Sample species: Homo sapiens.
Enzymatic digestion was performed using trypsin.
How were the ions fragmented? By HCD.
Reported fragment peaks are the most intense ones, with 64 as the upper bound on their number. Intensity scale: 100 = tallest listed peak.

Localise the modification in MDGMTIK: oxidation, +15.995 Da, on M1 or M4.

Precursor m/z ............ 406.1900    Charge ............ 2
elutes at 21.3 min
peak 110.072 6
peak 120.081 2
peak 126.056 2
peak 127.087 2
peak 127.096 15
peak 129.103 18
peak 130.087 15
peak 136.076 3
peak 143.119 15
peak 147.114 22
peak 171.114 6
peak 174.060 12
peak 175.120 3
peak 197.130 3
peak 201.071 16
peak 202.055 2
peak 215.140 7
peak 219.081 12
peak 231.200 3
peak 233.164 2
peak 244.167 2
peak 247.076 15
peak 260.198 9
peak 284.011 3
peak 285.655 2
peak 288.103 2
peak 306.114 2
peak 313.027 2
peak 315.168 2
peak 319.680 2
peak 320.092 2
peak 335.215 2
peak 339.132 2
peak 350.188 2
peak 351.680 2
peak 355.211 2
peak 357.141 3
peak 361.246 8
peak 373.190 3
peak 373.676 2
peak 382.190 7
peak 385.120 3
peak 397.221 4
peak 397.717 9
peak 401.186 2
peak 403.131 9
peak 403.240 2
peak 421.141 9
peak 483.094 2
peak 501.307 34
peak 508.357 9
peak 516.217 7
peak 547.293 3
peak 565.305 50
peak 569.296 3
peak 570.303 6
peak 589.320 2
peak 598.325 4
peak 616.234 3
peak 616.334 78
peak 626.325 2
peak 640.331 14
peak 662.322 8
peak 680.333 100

MDGM[+15.9949]TIK, with M4 as the site. Take b2 at 247.076, y5 at 565.305 and y6 at 680.333: this evidence fits M4 and not M1.

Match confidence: secure
Labelled peaks:
m/z 147.114: y1
m/z 260.198: y2
m/z 361.246: y3
m/z 565.305: y5
m/z 680.333: y6
m/z 247.076: b2
m/z 129.103: y1-H2O
m/z 130.087: y1-NH3
m/z 501.307: y5-CH4SO
m/z 547.293: y5-H2O
m/z 616.334: y6-CH4SO
m/z 662.322: y6-H2O
m/z 219.081: a2
m/z 197.130: internal-TI-H2O
m/z 215.140: internal-TI
m/z 288.103: internal-GM[+15.9949]T-H2O
m/z 306.114: internal-GM[+15.9949]T
m/z 320.092: internal-DGM[+15.9949]
m/z 421.141: internal-DGM[+15.9949]T